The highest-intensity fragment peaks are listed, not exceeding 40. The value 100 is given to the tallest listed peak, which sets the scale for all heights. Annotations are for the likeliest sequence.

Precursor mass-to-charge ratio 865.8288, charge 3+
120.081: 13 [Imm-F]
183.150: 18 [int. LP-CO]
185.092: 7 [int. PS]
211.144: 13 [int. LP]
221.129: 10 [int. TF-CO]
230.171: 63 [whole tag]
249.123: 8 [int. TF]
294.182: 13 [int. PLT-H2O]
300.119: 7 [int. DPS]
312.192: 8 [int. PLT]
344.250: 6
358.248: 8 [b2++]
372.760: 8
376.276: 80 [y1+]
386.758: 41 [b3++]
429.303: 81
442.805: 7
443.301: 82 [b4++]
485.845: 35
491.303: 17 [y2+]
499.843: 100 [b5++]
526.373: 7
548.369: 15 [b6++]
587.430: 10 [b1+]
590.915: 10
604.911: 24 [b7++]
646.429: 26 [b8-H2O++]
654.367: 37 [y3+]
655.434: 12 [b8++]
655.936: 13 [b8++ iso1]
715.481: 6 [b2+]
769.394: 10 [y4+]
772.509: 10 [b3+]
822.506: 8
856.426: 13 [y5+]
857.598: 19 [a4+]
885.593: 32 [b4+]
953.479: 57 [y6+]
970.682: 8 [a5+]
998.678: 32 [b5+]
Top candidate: [TMT6plex]-K[TMT6plex]QGLLPLTFADPSDYN[Deamidated]K[TMT6plex] (99%)
Modified residues: a TMT 6/10/11-plex tag on the N-terminus, a TMT 6/10/11-plex tag on K1, deamidation on N16 and a TMT 6/10/11-plex tag on K17
Molecular formula: C111[13C]12H194N23[15N]3O34
Calculated monoisotopic mass: 2594.4564 Da
Error: +3.1 ppm
Explained intensity: 84%
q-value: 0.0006
Protein match: Aconitate hydratase, mitochondrial (Aco2, Q99KI0)
Residues whose order the peaks leave open: F9-D11

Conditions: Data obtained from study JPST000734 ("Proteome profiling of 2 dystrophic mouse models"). Species of origin: Mus musculus. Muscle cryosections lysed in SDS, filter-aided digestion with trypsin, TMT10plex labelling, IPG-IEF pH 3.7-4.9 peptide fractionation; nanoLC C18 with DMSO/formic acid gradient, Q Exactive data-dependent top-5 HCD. Sample details: strain: C57BL/6 background; material: tibialis anterior muscle; health: mixed: healthy and Duchenne muscular dystrophy models; time: 16 weeks of age; multiplexed genotypes: wild type, mdx, mdx52 (3 mice each); fraction: IEF fraction 57. Proteolytic enzyme: trypsin. Fragmentation: HCD; instrument: Q Exactive.